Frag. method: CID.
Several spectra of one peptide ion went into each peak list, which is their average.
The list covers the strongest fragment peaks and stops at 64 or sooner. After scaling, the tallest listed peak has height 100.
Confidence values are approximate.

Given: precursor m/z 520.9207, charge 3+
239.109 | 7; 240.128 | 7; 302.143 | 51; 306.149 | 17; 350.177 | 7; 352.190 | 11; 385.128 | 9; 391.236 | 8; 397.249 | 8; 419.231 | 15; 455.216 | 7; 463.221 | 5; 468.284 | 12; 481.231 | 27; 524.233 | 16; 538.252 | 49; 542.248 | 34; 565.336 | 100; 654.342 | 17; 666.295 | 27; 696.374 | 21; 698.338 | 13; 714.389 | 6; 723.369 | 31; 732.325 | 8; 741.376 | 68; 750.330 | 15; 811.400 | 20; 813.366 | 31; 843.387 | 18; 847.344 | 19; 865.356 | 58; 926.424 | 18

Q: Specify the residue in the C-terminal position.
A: Lysine, K.

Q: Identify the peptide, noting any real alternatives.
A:
1. HTIEGPDDMPAHIK (near certain)

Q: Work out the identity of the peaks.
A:
- b2, 239.109
- PAH internal, 306.149
- b3, 352.190
- GPDD internal, 385.128
- y3, 397.249
- PAHI internal, 419.231
- b4-H2O, 463.221
- y4, 468.284
- b4, 481.231
- b5, 538.252
- y5, 565.336
- y6, 696.374
- b7-H2O, 732.325
- b7, 750.330
- y7, 811.400
- b8-H2O, 847.344
- b8, 865.356
- y8, 926.424

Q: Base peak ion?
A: m/z 565.336 is labelled y5, which refers to the last 5 residues (PAHIK), charge 1+.

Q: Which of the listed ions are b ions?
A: b2, b3, b4, b5, b7 and b8.